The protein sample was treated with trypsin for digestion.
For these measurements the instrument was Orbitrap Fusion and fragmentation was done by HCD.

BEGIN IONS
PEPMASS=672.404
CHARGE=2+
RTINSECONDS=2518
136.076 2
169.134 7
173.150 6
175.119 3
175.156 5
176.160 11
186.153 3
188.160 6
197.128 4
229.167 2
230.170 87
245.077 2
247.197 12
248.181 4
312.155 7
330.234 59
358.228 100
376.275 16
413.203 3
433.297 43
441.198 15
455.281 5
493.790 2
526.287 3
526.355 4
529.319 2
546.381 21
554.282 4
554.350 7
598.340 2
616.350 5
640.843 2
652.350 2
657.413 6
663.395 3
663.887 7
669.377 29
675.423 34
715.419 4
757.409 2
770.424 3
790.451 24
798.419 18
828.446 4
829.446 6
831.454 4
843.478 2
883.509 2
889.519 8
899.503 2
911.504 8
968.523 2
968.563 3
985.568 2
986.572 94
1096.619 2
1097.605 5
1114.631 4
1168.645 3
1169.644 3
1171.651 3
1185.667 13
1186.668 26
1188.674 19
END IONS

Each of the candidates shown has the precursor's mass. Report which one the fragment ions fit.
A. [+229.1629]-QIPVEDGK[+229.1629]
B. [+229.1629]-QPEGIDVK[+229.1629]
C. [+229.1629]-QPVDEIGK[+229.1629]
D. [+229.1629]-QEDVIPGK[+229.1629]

Answer: C
Ion types: b and y; matched: 7 for A, 7 for B, 15 for C and 7 for D.

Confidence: very high
Marked peaks: 169.134 (PV-CO internal); 197.128 (PV internal); 230.170 (cleaved tag); 245.077 (DE internal); 312.155 (PVD internal); 330.234 (a1); 358.228 (b1); 376.275 (y1); 433.297 (y2); 441.198 (PVDE internal); 455.281 (b2); 493.790 (y7(2+)); 526.355 (a3); 546.381 (y3); 554.282 (PVDEI internal); 554.350 (b3); 652.350 (b4-NH3); 657.413 (y4-H2O); 663.395 (precursor-H2O(2+)); 663.887 (precursor-NH3(2+)); 669.377 (b4); 675.423 (y4); 770.424 (a5); 790.451 (y5); 798.419 (b5); 883.509 (a6); 889.519 (y6); 911.504 (b6); 968.523 (b7); 968.563 (y7-H2O); 986.572 (y7)